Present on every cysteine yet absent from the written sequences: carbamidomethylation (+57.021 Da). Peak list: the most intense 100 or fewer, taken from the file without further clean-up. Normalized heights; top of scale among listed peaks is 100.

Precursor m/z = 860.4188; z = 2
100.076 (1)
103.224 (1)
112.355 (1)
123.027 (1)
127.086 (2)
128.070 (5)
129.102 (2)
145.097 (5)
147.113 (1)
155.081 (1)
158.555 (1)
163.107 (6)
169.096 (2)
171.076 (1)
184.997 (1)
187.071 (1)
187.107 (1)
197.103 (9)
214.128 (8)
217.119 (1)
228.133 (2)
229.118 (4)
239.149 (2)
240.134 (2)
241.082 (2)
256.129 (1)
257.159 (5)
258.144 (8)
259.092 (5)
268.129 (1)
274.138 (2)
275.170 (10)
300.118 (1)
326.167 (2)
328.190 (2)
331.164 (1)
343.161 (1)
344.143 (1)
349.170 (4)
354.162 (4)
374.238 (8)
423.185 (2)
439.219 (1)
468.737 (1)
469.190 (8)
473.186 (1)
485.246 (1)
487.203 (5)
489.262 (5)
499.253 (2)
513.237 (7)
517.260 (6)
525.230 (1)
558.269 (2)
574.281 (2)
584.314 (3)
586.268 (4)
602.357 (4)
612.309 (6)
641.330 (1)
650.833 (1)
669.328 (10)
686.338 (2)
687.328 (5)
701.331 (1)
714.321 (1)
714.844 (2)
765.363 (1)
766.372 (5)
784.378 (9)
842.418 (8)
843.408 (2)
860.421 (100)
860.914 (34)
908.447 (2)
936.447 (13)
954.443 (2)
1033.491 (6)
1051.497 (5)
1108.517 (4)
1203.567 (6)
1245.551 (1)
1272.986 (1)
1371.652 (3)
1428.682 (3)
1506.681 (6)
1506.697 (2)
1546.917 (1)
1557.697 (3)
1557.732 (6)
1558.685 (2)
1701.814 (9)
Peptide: APSREQNSAIGLM[Oxidation]SDK - 90%
Modifications: oxidation on M13; Chemical formula: C69H118N22O27S; Mass error: -1.6 ppm; Matched intensity: 34%; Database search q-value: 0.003
Fragment matches: 860.42 (p^2), 669.33 (b6), 1033.49 (y10-18), 517.26 (y10-18^2), 1051.50 (y10), 349.17 (y3), 1371.65 (b13), 228.13 (a3), 129.10 (y1-18), 686.34 (b13^2), 169.10 (b2), 256.13 (b3), 147.11 (y1), 765.36 (b7-18), 641.33 (a6), 331.16 (y3-18)

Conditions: Digested with trypsin. Acquisition instrument: Q Exactive. Charge deconvolution was applied to those fragments whose charge was readable.